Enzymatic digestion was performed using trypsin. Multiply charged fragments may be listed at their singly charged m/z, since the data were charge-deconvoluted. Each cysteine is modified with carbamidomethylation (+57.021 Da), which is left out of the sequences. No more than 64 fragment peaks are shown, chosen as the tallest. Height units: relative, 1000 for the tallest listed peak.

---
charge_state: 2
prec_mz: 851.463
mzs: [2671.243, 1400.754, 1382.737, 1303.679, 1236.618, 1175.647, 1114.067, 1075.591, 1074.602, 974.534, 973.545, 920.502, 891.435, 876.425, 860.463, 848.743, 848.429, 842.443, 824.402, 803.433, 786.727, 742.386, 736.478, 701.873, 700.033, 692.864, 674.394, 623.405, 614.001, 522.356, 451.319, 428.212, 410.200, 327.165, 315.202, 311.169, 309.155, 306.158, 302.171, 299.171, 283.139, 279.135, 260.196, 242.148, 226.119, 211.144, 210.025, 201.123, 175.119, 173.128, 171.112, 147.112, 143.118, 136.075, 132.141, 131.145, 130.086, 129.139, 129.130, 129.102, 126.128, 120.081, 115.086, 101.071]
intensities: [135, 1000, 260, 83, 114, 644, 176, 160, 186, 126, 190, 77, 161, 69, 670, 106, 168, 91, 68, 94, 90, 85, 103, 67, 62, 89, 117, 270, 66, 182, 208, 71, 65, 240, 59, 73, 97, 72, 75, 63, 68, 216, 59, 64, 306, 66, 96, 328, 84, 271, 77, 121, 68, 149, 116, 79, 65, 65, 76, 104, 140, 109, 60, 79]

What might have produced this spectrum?
TVTPQTTLGEAALLMR
Estimated confidence: 99%

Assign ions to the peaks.
y1+ (175.119) | y2+ (306.158) | y6+ (674.394) | y7+ (803.433) | y8+ (860.463) | y9+ (973.545) | y10+ (1074.602) | y11+ (1175.647) | y12+ (1303.679) | y13+ (1400.754) | b2+ (201.123) | b3+ (302.171) | y13-H2O+ (1382.737) | y14-H2O++ (742.386) | a2+ (173.128) | precursor-H2O++ (842.443) | internal LG-CO (143.118) | internal LG (171.112) | internal PQ (226.119) | internal TPQ-H2O (309.155) | internal TPQ (327.165) | internal TPQT (428.212) | immonium Q (101.071)